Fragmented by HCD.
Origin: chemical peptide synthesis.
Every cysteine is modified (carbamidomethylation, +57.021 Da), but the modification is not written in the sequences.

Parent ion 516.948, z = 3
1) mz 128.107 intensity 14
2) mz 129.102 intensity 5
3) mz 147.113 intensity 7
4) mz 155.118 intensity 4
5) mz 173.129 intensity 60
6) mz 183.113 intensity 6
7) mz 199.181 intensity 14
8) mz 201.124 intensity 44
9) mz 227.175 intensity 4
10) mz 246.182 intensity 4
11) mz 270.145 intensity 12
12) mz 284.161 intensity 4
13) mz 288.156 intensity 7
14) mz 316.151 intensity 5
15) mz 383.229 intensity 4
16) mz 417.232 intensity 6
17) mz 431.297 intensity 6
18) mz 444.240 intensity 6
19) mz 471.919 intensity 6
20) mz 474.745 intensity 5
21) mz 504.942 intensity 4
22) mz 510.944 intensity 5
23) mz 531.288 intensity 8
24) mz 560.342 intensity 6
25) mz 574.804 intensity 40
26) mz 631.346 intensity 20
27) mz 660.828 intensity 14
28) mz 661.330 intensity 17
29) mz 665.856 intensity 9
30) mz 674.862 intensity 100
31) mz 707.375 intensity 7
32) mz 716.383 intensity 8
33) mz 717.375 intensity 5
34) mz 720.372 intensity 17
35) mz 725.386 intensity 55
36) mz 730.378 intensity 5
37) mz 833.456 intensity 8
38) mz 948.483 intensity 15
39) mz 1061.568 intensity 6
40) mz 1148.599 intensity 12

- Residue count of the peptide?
  Length: 14 residues.

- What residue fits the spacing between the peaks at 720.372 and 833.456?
  A gap of 113.084 fits leucine or isoleucine (L/I), residue mass 113.084.

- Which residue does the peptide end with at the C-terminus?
  It is lysine (K).

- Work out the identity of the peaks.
  129.102	y1-H2O+
147.113	y1+
173.129	a2+
183.113	b2-H2O+
201.124	b2+
246.182	y2+
270.145	b3-H2O+
288.156	b3+
316.151	int. SLD
383.229	b4-H2O+
417.232	y7++
431.297	y4+
474.745	y8++
510.944	p-H2O+++
531.288	y9++
560.342	y5+
574.804	y10++
631.346	y11++
665.856	y12-H2O++
674.862	y12++
716.383	b7+
720.372	y6+
725.386	y13++
833.456	y7+
948.483	y8+
1061.568	y9+
1148.599	y10+

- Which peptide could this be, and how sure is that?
  1) VTSLSLDICEGKVK - 0.99

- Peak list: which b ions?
  b2, b3 and b7.